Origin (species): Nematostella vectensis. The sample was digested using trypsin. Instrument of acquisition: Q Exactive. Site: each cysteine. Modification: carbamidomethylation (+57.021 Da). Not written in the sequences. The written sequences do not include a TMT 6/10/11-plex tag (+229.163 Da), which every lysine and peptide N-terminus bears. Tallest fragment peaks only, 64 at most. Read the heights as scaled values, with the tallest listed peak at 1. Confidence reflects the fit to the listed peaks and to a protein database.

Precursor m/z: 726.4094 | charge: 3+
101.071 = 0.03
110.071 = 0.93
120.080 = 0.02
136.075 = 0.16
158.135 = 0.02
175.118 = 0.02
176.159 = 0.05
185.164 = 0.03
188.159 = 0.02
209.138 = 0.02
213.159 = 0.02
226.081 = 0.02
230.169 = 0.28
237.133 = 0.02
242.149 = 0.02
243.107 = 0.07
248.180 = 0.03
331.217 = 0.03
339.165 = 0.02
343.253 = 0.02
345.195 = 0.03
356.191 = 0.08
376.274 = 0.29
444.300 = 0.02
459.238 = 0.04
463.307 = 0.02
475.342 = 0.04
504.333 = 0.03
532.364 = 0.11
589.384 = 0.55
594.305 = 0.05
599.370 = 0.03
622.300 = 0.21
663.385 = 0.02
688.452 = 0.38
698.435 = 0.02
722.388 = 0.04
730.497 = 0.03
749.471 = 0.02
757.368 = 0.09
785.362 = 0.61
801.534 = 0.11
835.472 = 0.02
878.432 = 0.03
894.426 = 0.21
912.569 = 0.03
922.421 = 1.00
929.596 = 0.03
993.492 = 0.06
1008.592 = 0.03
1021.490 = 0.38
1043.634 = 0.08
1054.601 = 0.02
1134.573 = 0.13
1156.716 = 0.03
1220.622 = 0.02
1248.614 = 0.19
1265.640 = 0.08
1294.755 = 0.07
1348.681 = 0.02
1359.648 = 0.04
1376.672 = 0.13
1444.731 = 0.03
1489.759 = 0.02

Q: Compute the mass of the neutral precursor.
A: Take the m/z, subtract 1.00728, multiply what remains by 3, and you get 2176.206 Da.

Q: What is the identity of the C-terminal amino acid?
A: K, lysine.

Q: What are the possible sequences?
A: {"DNYYHVINQLVGGVK": "secure, 99%"}

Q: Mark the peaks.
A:
imm. Q: 101.071
imm. H: 110.071
imm. Y: 136.075
internal-VI-CO: 185.164
internal-HV-CO: 209.138
internal-VI: 213.159
intact tag: 230.169
internal-HV: 237.133
internal-QL: 242.149
internal-NQ: 243.107
b1: 345.195
internal-INQ: 356.191
y1: 376.274
b2: 459.238
y2: 475.342
y3: 532.364
y4: 589.384
a3: 594.305
b3: 622.300
y5: 688.452
a4: 757.368
b4: 785.362
y6: 801.534
a5: 894.426
y7-NH3: 912.569
b5: 922.421
y7: 929.596
a6: 993.492
b6: 1021.490
y8: 1043.634
b7: 1134.573
y9: 1156.716
a8: 1220.622
b8: 1248.614
a9: 1348.681
b9-NH3: 1359.648
b9: 1376.672
b10: 1489.759

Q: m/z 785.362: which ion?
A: You are looking at b4 at m/z 785.362, which corresponds to the first 4 residues (DNYY), charge 1+.

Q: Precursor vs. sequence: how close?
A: The expected m/z is 726.4088, making the error +0.8 ppm.

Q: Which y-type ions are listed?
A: y1, y2, y3, y4, y5, y6, y7, y8 and y9.